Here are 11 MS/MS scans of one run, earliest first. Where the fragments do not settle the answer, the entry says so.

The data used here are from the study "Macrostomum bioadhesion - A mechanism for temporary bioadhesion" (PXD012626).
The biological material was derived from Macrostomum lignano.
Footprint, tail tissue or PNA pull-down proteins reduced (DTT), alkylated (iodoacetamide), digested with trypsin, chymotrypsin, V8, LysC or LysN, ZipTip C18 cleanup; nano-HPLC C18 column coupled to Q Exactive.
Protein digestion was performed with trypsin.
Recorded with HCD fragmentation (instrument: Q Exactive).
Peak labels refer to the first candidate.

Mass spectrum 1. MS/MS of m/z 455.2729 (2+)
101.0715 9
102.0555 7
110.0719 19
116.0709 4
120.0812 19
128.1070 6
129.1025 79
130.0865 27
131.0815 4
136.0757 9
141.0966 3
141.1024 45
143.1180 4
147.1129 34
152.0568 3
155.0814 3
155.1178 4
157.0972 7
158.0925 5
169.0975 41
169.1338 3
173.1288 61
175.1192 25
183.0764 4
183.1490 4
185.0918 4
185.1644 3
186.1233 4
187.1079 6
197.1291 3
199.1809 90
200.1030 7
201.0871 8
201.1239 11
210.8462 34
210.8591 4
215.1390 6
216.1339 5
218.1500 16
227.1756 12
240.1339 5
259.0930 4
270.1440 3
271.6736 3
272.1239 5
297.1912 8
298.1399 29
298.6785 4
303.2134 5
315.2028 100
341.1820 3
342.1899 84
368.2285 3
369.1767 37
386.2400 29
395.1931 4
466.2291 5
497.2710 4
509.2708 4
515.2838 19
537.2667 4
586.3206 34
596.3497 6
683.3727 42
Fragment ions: 147.1129 = y1, 218.1500 = y2, 315.2028 = y3, 386.2400 = y4, 515.2838 = y5, 586.3206 = y6, 683.3727 = y7, 342.1899 = y7++, 227.1756 = b2, 129.1025 = y1-H2O, 130.0865 = y1-NH3, 201.1239 = y2-NH3, 297.1912 = y3-H2O, 368.2285 = y4-H2O, 497.2710 = y5-H2O, 199.1809 = a2, 141.1024 = int PA-CO, 169.0975 = int PA, 183.0764 = int AE-H2O, 201.0871 = int AE, 240.1339 = int APA, 272.1239 = int AEA, 298.1399 = int PAE, 369.1767 = int PAEA, 466.2291 = int PAEAP, 537.2667 = int PAEAPA, 102.0555 = Imm-E
Match: ILPAEAPAK (high)
Chemical formula: C42H72N10O12 | Precursor error: -2.1 ppm | Observed mass: 908.531 Da

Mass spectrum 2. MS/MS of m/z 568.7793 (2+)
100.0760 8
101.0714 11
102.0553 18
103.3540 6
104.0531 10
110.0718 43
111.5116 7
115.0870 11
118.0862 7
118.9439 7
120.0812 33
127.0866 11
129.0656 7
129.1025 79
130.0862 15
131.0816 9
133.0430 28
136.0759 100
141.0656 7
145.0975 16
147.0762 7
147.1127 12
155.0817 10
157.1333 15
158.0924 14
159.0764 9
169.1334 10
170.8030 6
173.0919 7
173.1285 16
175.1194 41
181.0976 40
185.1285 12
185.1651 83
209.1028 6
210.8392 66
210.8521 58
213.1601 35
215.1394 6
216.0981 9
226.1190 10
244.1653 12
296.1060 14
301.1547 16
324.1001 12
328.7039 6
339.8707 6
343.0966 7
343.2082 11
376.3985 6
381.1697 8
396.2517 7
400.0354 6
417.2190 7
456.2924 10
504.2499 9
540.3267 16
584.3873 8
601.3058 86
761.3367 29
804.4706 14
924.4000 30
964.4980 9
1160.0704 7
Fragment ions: 175.1194 = y1, 417.2190 = y3, 504.2499 = y4, 601.3058 = y5, 301.1547 = y5++, 761.3367 = y6, 381.1697 = y6++, 924.4000 = y7, 213.1601 = b2, 158.0924 = y1-NH3, 185.1651 = a2, 101.0714 = Imm-Q, 133.0430 = Imm-C(cam), 136.0759 = Imm-Y
Match: LVYC(+57.02)PSNQR (fairly high)
Chemical formula: C48H77N15O15S | Precursor error: -0.3 ppm | Observed mass: 1135.544 Da

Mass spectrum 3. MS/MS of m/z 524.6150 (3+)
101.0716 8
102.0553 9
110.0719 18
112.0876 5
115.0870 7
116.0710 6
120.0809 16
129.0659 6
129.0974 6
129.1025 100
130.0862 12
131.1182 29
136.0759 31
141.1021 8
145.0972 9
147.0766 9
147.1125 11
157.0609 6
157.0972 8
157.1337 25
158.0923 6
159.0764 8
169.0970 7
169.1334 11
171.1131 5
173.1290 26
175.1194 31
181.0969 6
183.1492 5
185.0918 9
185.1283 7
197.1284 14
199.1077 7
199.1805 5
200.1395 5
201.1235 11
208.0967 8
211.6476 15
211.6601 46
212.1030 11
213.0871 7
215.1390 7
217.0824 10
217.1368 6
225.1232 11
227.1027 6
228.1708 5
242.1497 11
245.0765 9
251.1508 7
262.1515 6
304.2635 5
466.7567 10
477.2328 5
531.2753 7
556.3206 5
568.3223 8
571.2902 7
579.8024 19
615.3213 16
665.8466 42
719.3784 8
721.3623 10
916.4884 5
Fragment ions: 175.1194 = y1, 556.3206 = y5, 719.3784 = y6, 466.7567 = y8++, 531.2753 = y9++, 579.8024 = y10++, 615.3213 = y11++, 665.8466 = y12++, 242.1497 = b2, 158.0923 = y1-NH3, 571.2902 = y10-NH3++, 721.3623 = y13-NH3++, 225.1232 = b2-NH3, 101.0716 = Imm-Q, 102.0553 = Imm-E, 112.0876 = Imm-R-NH3, 136.0759 = Imm-Y
Match: LQTAPEGRYPNGIR (high)
Chemical formula: C68H110N22O21 | Precursor error: +1.0 ppm | Observed mass: 1570.823 Da

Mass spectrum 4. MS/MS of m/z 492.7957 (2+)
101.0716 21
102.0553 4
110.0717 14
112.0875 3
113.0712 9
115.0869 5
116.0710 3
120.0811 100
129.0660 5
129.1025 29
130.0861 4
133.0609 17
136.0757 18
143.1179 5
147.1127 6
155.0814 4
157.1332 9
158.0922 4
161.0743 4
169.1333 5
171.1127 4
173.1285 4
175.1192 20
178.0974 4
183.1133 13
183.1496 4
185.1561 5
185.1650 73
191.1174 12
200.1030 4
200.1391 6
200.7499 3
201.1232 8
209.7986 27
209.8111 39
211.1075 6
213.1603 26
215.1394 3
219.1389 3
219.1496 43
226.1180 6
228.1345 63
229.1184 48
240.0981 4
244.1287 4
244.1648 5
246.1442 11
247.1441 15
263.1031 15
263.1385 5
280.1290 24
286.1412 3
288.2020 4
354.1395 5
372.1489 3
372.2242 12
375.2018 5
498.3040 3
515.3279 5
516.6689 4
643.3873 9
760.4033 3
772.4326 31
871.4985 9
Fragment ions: 175.1192 = y1, 288.2020 = y2, 515.3279 = y4, 643.3873 = y5, 772.4326 = y6, 871.4985 = y7, 213.1603 = b2, 158.0922 = y1-NH3, 498.3040 = y4-NH3, 185.1650 = a2, 354.1395 = int EQN-H2O, 372.1489 = int EQN, 101.0716 = Imm-Q, 102.0553 = Imm-E, 112.0875 = Imm-R-NH3
Match: IVEQNLLR (fairly high)
Chemical formula: C43H77N13O13 | Precursor error: +0.5 ppm | Observed mass: 983.577 Da

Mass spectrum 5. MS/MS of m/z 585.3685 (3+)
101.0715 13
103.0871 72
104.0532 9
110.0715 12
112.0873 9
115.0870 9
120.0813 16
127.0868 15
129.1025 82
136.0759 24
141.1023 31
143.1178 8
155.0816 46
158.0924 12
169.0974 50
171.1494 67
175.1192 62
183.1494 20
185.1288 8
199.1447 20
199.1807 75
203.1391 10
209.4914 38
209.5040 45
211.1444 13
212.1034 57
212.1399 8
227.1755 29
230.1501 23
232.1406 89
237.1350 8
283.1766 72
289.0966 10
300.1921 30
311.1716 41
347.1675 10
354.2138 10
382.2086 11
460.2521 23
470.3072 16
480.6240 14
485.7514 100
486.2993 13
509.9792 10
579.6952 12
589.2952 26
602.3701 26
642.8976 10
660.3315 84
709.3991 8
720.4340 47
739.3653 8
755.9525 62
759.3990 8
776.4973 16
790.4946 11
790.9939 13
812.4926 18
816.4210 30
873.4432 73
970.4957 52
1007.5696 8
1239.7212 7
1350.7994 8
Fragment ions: 175.1192 = y1, 470.3072 = y4, 602.3701 = y11++, 486.2993 = y13+++, 509.9792 = y14+++, 227.1755 = b2, 642.8976 = b12++, 790.4946 = b15++, 158.0924 = y1-NH3, 720.4340 = y13-NH3++, 755.9525 = y14-NH3++, 812.4926 = y15-NH3++, 199.1807 = a2, 579.6952 = precursor-NH3+++, 311.1716 = int PVN, 382.2086 = int NGPL, 112.0873 = Imm-R-NH3, 790.9939 = b15++ iso1
Match: LIAPRPVNGPLRPVVR (medium)
Observed mass: 1753.084 Da
Probably mixed in: VVPGGVAELDGR, charge 2, m/z 584.82; its peaks: 199.1447 = b2, 232.1406 = y2, 347.1675 = y3, 460.2521 = y4, 589.2952 = y5, 660.3315 = y6, 759.3990 = y7, 816.4210 = y8, 873.4432 = y9, 970.4957 = y10

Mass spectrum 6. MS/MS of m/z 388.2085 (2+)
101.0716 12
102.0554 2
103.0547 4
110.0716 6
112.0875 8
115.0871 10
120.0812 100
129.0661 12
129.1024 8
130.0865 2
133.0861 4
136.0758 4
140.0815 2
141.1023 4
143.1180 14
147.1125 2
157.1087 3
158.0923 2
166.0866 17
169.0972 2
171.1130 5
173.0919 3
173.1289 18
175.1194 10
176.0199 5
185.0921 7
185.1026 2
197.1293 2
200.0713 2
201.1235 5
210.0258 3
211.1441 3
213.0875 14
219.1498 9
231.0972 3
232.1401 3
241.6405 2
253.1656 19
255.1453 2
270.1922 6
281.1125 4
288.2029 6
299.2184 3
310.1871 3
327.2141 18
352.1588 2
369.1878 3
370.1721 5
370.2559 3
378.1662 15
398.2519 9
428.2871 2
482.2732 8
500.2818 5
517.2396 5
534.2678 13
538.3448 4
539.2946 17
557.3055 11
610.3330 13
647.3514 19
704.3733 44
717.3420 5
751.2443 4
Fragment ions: nothing assigned
Match: not identified
Observed mass: 774.402 Da

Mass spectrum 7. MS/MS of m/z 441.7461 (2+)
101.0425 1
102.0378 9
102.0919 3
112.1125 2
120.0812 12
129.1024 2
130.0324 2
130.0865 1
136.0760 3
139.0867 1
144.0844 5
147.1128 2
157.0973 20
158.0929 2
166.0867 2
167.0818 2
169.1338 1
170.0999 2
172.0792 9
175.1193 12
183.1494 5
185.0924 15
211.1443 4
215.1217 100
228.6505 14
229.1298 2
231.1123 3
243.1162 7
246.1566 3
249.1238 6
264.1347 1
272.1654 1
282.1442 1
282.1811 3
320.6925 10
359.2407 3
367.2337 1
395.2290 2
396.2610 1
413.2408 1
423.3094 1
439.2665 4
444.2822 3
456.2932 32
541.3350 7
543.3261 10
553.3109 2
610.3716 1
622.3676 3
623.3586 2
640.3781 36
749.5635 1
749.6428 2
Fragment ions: nothing assigned
Match: not identified
Observed mass: 881.478 Da

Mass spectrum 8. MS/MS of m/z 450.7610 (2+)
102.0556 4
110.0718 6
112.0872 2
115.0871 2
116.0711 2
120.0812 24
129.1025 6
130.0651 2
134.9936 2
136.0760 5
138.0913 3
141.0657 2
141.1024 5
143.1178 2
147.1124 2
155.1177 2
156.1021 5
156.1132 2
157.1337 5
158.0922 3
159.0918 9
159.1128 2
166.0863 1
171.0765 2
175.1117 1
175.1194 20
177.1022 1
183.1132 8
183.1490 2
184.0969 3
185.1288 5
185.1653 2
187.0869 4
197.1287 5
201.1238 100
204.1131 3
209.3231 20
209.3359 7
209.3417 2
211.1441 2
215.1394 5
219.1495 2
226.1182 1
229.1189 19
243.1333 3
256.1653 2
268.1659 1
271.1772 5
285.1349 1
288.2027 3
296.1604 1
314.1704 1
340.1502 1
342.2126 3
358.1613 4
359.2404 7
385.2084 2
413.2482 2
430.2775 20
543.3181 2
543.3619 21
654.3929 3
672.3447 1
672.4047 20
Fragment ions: 175.1194 = y1, 288.2027 = y2, 359.2404 = y3, 430.2775 = y4, 543.3619 = y5, 672.4047 = y6, 229.1189 = b2, 358.1613 = b3, 158.0922 = y1-NH3, 271.1772 = y2-NH3, 342.2126 = y3-NH3, 413.2482 = y4-NH3, 654.3929 = y6-H2O, 340.1502 = b3-H2O, 201.1238 = a2, 157.1337 = int LA-CO, 185.1288 = int LA, 215.1394 = int LE-CO, 243.1333 = int LE, 256.1653 = int LAA, 296.1604 = int ELA-H2O, 314.1704 = int ELA, 385.2084 = int ELAA, 102.0556 = Imm-E, 112.0872 = Imm-R-NH3
Match: DLELAALR (fairly high)
Chemical formula: C39H69N11O13 | Precursor error: -0.2 ppm | Observed mass: 899.507 Da

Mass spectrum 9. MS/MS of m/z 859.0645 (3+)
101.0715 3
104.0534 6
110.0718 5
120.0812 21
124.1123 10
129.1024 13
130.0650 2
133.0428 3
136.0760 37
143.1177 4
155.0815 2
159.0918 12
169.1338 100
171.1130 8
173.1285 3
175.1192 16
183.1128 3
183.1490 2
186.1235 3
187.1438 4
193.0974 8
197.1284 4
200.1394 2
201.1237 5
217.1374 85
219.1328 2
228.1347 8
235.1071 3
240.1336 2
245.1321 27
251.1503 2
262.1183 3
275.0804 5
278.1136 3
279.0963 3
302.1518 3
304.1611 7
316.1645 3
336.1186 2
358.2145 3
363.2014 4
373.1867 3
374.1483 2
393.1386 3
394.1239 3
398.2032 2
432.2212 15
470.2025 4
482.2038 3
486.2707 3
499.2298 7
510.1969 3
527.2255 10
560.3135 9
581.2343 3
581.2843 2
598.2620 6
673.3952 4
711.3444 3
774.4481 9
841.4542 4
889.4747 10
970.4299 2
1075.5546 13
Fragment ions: nothing assigned
Match: no reliable match
Observed mass: 2574.172 Da

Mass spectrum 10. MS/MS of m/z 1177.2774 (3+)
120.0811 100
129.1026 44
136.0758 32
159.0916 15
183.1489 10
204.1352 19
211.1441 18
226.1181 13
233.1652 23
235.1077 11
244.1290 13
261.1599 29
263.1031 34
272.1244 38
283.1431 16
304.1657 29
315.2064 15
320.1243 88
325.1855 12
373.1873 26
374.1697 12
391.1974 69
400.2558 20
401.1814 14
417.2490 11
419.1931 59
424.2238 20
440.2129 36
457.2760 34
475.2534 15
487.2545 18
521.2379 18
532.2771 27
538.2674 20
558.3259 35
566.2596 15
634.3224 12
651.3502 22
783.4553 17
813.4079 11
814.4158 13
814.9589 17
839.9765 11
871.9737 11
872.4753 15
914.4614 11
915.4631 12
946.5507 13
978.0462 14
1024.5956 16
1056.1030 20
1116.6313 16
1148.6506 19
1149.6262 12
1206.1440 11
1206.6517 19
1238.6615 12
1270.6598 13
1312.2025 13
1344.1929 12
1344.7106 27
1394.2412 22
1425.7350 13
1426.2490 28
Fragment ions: nothing assigned
Match: unknown
Observed mass: 3528.810 Da

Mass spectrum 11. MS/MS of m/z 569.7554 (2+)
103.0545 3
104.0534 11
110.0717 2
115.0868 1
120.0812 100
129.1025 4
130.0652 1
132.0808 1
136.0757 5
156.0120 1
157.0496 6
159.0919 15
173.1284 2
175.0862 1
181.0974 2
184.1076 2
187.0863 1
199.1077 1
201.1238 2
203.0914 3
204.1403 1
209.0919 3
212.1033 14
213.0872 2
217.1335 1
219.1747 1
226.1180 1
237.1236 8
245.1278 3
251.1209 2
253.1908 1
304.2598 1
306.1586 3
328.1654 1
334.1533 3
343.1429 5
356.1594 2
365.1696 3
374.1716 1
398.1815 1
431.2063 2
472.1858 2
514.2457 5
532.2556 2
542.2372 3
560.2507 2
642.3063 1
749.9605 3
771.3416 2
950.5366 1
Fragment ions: nothing assigned
Match: no confident match
Observed mass: 1137.496 Da